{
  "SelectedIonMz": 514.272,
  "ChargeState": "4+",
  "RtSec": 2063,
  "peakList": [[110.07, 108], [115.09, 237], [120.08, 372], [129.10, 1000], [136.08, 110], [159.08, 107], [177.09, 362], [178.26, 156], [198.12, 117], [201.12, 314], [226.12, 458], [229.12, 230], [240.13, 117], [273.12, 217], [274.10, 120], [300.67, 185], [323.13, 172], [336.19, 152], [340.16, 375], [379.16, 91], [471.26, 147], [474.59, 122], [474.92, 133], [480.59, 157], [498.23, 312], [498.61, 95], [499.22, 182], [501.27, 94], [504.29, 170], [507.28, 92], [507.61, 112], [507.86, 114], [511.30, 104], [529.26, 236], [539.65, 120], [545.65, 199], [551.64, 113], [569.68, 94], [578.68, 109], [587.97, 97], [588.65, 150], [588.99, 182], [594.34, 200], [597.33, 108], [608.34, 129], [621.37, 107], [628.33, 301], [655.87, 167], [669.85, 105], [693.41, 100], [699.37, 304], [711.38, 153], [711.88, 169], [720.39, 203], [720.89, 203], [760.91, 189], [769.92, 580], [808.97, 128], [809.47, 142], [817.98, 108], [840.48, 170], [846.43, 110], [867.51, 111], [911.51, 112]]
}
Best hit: VEKGDVAFVKHQTVPQNTG 0.99
Monoisotopic mass: 2053.0593 Da
Share of listed intensity explained: 52%
Bonds covered: 9 of 18
From protein: Serotransferrin (TF, P02787)
Taxon: Homo sapiens
Order taken from the database: V1-E2, K3-D5, V9-T13, P15-Q16, T18-G19
Fragment matches:
- 177.09: y2
- 229.12: b2
- 529.26: b5
- 628.33: b6
- 699.37: b7
- 846.43: b8
- 720.39: b13++
- 480.59: b13+++
- 769.92: b14++
- 588.65: b16+++
- 159.08: y2-H2O
- 273.12: y3-H2O
- 274.10: y3-NH3
- 498.23: y5-H2O
- 499.22: y5-NH3
- 711.38: b13-H2O++
- 760.91: b14-H2O++
- 201.12: a2
- 501.27: a5
- 198.12: PQ-CO internal
- 226.12: PQ internal
- 340.16: PQN internal
- 110.07: Imm-H
- 120.08: Imm-F
- 588.99: b16+++ isotope
- 711.88: b13-H2O++ isotope
- 720.89: b13++ isotope

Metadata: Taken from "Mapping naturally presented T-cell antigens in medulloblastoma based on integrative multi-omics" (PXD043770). This one is from Homo sapiens. Sample conditions: material: brain tumor tissue; clinical group: medulloblastoma; extract: HLA class II immunoprecipitation (Tü39 and L243). Enzyme: none (no digestion step). Instrument and fragmentation method: Orbitrap Fusion Lumos, HCD.